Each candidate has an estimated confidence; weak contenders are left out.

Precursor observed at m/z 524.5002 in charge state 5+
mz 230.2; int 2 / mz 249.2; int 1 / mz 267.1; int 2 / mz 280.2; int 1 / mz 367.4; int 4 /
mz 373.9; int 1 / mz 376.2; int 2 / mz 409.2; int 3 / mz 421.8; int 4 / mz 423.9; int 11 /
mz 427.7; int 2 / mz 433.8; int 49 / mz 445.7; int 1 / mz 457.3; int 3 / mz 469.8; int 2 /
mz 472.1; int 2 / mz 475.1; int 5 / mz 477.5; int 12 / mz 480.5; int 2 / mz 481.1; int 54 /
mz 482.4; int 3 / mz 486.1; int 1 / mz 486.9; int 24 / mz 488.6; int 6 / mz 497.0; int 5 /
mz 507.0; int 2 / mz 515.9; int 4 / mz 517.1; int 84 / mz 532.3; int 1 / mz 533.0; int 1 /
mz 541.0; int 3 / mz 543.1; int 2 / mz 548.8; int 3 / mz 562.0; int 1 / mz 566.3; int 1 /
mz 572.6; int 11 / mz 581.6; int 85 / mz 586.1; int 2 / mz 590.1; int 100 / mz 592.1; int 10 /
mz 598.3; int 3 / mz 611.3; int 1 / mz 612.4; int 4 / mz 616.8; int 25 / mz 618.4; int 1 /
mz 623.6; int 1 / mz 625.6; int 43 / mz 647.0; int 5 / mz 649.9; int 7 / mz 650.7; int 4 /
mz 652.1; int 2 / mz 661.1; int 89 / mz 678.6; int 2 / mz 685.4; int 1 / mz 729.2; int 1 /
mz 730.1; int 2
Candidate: (tmt)-RTVC(cam)VFADAAHEGEIK(tmt)K(tmt)
Conf.: secure, 99%
Precursor error: +1.0 ppm; Backbone bonds with an ion: 7 of 16; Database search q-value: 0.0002; Protein: 60S ribosomal protein L10a (PAPYR_5675, A0ABQ8UKK6); Position in protein: 62-78; Species: Paratrimastix pyriformis; Measured neutral mass: 2617.465 Da
Peak labels: y1 (376.2) | y9+++ (481.1) | b11+++ (486.9) | y5++ (517.1) | y6++ (581.6) | b8++ (590.1) | y12+++ (592.1) | b9-NH3++ or b9-H2O++ (616.8) | b9++ (625.6) | b10++ (661.1)

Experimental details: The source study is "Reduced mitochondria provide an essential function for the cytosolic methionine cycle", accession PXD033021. The sample derives from Paratrimastix pyriformis. Sample details: material: cells; tmt channels: differential centrifugation subcellular fractions (LOPIT). Digest: trypsin. Instrument: Orbitrap Fusion; fragmentation: CID. Fragment m/z values are accurate only to about 0.5.